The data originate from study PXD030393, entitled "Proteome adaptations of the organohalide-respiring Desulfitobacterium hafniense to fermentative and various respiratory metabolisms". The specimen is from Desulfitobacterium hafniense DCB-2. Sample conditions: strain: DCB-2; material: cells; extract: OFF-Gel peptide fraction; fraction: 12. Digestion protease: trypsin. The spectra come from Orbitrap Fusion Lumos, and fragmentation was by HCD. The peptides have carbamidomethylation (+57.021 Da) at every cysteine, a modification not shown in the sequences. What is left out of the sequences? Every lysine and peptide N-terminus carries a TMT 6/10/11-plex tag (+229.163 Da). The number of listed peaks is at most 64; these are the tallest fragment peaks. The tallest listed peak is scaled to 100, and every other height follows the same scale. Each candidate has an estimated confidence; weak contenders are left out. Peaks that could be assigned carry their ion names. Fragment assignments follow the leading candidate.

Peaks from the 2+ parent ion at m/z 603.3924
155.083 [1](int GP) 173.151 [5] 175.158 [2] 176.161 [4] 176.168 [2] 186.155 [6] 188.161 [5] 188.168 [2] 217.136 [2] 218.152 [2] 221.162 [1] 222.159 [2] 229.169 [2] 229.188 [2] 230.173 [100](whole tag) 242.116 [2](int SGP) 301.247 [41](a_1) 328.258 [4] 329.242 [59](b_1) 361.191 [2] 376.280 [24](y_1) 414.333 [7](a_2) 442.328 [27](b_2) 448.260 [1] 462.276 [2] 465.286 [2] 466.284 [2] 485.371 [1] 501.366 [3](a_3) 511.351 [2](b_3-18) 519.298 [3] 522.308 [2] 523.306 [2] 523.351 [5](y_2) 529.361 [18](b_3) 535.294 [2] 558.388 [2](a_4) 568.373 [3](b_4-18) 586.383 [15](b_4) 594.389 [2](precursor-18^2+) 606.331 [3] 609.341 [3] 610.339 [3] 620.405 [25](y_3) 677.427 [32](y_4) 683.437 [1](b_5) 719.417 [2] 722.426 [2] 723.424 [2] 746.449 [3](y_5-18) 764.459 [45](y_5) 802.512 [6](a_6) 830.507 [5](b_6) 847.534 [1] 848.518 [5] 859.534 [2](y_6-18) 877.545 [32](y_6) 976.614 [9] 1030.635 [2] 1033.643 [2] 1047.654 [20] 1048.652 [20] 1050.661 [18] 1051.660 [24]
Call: VISGPFK, confident, 99%
Elemental formula: C52[13C]8H98N10[15N]2O13
Monoisotopic mass: 1204.7585 Da
Precursor error: +9.7 ppm
Measured neutral mass: 1204.770 Da
Stretches of unproven order: none